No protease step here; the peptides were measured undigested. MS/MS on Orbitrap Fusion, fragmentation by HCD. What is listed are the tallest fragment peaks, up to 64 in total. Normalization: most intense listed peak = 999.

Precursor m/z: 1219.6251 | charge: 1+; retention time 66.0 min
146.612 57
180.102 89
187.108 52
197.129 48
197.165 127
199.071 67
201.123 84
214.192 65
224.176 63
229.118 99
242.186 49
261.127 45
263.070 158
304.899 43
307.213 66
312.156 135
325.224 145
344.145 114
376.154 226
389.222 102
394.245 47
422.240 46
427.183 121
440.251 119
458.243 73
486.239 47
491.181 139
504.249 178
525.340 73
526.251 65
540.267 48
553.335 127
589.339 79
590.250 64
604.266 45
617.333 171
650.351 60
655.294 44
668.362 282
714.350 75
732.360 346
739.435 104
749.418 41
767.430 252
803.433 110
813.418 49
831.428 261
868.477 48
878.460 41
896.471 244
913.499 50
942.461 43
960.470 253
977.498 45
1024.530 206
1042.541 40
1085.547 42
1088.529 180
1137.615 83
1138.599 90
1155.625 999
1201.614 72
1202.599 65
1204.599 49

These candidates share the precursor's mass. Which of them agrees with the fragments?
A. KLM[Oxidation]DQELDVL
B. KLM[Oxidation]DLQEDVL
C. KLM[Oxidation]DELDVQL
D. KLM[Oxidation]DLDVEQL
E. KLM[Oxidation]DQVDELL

KLM[Oxidation]DLDVEQL, choice D.

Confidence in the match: 99%
Peak assignments: {"214.192": "a2", "242.186": "b2", "325.224": "b3-CH4SO", "344.145": "DLD internal", "376.154": "LM[Oxidation]D internal", "389.222": "b3", "440.251": "b4-CH4SO", "491.181": "M[Oxidation]DLD internal", "504.249": "b4", "553.335": "b5-CH4SO", "589.339": "a5", "617.333": "b5", "668.362": "b6-CH4SO", "714.350": "b6-H2O", "732.360": "b6", "767.430": "b7-CH4SO", "803.433": "a7", "813.418": "b7-H2O", "831.428": "b7", "896.471": "b8-CH4SO", "942.461": "b8-H2O", "960.470": "b8", "1024.530": "b9-CH4SO", "1088.529": "b9", "1155.625": "precursor-CH4SO", "1201.614": "precursor-H2O", "1202.599": "precursor-NH3"}